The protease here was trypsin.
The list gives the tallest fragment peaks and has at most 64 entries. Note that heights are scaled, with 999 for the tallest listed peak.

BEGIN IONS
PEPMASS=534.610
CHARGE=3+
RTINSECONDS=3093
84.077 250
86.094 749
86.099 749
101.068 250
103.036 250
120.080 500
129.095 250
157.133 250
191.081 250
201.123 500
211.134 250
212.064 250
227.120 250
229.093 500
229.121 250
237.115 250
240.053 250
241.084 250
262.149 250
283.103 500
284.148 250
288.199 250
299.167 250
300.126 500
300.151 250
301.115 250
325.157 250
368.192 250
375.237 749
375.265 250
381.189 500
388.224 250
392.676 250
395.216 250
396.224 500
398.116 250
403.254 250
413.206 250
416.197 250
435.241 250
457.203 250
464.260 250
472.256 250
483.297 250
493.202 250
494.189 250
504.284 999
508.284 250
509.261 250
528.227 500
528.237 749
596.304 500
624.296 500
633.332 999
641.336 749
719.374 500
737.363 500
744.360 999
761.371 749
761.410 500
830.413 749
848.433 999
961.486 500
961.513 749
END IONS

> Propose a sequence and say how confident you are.
* DLNNAILSQEESLR (0.99)

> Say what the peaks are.
86.094	imm L/I
201.123	a2
229.093	int. NN
229.121	b2
288.199	y2
325.157	b3-18
375.237	y3
381.189	y6^2+
416.197	y7-17^2+
457.203	b4
504.284	y4
528.237	b5
624.296	b6-17
633.332	y5
641.336	b6
744.360	y6-17
761.371	y6
830.413	y7-18
961.486	y8

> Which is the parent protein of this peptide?
Tetratricopeptide repeat protein (BB413_05015, A0A2A6XGL9, Helicobacter pylori), residues 80 to 93 (shared; other genes: 33).

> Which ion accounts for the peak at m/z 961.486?
The signal at m/z 961.486 corresponds to y8, namely the last 8 residues (LSQEESLR), charge 1+.

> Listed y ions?
y2, y3, y4, y5, y6 and y8.

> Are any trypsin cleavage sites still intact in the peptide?
No missed sites.